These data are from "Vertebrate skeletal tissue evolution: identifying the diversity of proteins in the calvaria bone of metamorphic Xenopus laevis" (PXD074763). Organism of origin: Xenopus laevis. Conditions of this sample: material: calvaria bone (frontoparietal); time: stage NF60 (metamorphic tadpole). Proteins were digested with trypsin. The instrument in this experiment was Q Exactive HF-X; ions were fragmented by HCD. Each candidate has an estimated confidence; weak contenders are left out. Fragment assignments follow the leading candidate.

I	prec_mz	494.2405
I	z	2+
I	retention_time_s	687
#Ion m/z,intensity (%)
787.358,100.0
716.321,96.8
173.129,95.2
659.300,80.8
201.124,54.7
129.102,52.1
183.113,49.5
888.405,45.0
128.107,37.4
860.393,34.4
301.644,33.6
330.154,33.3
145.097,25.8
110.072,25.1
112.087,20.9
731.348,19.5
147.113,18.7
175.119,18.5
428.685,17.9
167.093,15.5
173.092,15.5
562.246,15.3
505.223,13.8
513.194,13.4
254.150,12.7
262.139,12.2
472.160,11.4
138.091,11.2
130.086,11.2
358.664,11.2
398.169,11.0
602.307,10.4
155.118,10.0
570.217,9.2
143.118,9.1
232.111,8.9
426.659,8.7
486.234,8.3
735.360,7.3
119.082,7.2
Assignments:
ion	m/z
y1	147.113
y2	262.139
y4	505.223
y5	562.246
y6	659.300
y6++	330.154
y7	716.321
y7++	358.664
y8	787.358
y9	888.405
b2	201.124
y1-H2O	129.102
y1-NH3	130.086
b2-H2O	183.113
b3-H2O	254.150
a2	173.129
int TA-CO	145.097
int TA	173.092
int PGNE	398.169
int PGNED	513.194
ID: VTAGPGNEDK [99%]
Theoretical neutral mass: 986.4669 Da
Matched intensity: 70%
Bond coverage: 8 of 9
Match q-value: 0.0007
Organism: Xenopus laevis
Measured neutral mass: 986.466 Da
Order not shown by the fragments: N7-E8